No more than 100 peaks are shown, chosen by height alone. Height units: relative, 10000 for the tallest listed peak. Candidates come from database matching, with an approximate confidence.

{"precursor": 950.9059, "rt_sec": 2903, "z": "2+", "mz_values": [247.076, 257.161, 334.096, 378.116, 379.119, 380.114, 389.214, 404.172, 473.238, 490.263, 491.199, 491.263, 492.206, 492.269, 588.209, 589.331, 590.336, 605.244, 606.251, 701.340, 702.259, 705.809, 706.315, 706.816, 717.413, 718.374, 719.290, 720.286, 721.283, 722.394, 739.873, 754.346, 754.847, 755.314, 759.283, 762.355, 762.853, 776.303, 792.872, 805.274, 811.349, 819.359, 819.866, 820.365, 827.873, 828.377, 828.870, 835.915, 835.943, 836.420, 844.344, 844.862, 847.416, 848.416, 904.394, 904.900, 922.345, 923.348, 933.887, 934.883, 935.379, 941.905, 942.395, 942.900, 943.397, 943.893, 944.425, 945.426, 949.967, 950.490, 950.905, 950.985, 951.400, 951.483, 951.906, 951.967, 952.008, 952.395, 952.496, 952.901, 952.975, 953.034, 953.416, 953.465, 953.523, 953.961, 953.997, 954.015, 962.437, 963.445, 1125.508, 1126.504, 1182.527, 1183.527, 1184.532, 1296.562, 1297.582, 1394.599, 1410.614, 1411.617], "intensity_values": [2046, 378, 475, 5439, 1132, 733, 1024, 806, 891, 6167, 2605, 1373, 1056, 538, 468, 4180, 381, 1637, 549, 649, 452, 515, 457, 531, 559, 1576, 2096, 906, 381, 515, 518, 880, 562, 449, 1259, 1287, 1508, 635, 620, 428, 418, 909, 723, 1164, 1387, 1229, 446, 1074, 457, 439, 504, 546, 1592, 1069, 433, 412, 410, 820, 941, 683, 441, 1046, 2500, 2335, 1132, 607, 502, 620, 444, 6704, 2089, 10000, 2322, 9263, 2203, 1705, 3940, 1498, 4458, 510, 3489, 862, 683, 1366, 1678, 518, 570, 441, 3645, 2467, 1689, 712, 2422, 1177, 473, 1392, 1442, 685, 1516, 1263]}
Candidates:
* DMMLNNGYDEEVTNQK, 0.99
Mods: none | Chemical formula: C77H121N21O31S2 | Mass error: -0.3 ppm | Matched intensity: 55% | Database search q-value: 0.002 | Residues whose order the peaks leave open: D1-M2, N14-K16
Ions assigned:
- y3+, 389.214
- y4+, 490.263
- y5+, 589.331
- y6+, 718.374
- y7+, 847.416
- y8+, 962.437
- y9+, 1125.508
- y10+, 1182.527
- y11+, 1296.562
- y12+, 1410.614
- y12++, 705.809
- y13++, 762.355
- y14++, 827.873
- b2+, 247.076
- b3+, 378.116
- b4+, 491.199
- b5+, 605.244
- b6+, 719.290
- b7+, 776.303
- y2-H2O+, 257.161
- y4-NH3+, 473.238
- y6-NH3+, 701.340
- y8-H2O+, 944.425
- y8-NH3+, 945.426
- y14-NH3++, 819.359
- b5-NH3+, 588.209
- b6-NH3+, 702.259
- b7-NH3+, 759.283
- b8-NH3+, 922.345
- prec-H2O++, 941.905
- prec-NH3++, 942.395
- prec++, 950.905
- b3+ 13C, 379.119
- y4+ 13C, 491.263
- b4+ 13C, 492.206
- y4+ 13C2, 492.269
- y5+ 13C, 590.336
- b5+ 13C, 606.251
- y12++ 13C, 706.315
- y12++ 13C2, 706.816
- y13++ 13C, 762.853
- y14-NH3++ 13C, 819.866
- y14-NH3++ 13C2, 820.365
- y14++ 13C, 828.377
- y7+ 13C, 848.416
- prec-NH3++ 13C, 942.900
- prec-NH3++ 13C2, 943.397
- prec-NH3++ 13C3, 943.893
- prec++ 13C, 951.400
- prec++ 13C2, 951.906
- y8+ 13C, 963.445
- y9+ 13C, 1126.504
- y10+ 13C, 1183.527
- y10+ 13C2, 1184.532
- y12+ 13C, 1411.617

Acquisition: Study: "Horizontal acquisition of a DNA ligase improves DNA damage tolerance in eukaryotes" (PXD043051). Sample species: Adineta vaga. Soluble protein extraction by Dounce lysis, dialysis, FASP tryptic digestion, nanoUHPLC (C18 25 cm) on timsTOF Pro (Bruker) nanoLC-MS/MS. The protein sample was treated with trypsin for digestion. The instrument was timsTOF Pro.